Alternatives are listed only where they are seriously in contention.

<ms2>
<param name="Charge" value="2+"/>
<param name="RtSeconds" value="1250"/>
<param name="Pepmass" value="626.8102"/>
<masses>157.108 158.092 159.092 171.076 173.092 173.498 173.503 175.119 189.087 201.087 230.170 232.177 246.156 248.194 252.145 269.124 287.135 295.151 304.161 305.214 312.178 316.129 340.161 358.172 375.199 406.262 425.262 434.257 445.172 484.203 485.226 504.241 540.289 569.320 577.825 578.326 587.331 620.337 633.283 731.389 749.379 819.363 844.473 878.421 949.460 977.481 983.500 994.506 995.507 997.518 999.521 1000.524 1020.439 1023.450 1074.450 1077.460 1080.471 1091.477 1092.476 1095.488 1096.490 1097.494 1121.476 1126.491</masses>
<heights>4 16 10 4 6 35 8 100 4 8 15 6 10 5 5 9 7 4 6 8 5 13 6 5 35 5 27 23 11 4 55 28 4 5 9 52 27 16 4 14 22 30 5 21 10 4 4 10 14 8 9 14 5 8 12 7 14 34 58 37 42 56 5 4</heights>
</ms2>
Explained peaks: y1-H2O 157.108 | y1-NH3 158.092 | immonium W 159.092 | y1 175.119 | y2-NH3 287.135 | y2 304.161 | intact tag 305.214 | y3-NH3 358.172 | y3 375.199 | a1 406.262 | b1 434.257 | int WEE 445.172 | y4 504.241 | b2 620.337 | y5 633.283 | b3 749.379 | y6 819.363 | b4 878.421 | b5 949.460
Plausible peptides:
1. [TMTpro]-EWEEAER (prob. 0.99)
Modified residues: a TMTpro tag on the N-terminus
Formula: C48[13C]7H82N12[15N]2O19
Protein match: Amyloid-beta precursor protein (App, P08592)
Position in protein: 412-418
Protein's organism: Rattus norvegicus
Residues the ladder does not order: none

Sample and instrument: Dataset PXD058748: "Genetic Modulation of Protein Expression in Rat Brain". Derived from Rattus norvegicus. Conditions of this sample: material: whole brain. The protease used was trypsin. Precursors were fragmented using HCD; instrument: Orbitrap Fusion.